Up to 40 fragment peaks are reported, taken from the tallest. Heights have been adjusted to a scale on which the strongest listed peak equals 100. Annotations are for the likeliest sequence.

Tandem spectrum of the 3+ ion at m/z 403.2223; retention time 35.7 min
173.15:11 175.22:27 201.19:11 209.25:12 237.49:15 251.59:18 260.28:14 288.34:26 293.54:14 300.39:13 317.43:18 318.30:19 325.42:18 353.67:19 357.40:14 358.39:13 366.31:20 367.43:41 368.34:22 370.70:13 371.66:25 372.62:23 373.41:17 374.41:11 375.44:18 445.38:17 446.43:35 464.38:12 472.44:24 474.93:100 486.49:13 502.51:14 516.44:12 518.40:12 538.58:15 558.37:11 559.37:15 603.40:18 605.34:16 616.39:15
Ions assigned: no ion series assigned
Proposed peptides: unknown

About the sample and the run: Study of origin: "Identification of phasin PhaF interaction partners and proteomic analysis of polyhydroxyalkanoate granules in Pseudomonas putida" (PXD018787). Taxon: Pseudomonas putida KT2440. Sample conditions: strain: KT2440; material: PHA granules; medium: M63 nitrogen-limited minimal medium with 15 mM sodium octanoate; time: 24 hours; extract: sucrose gradient granule isolation. Digestion: trypsin. Acquisition: CID on LTQ Orbitrap Velos. Low-resolution MS/MS; allow 0.5 m/z on fragment masses.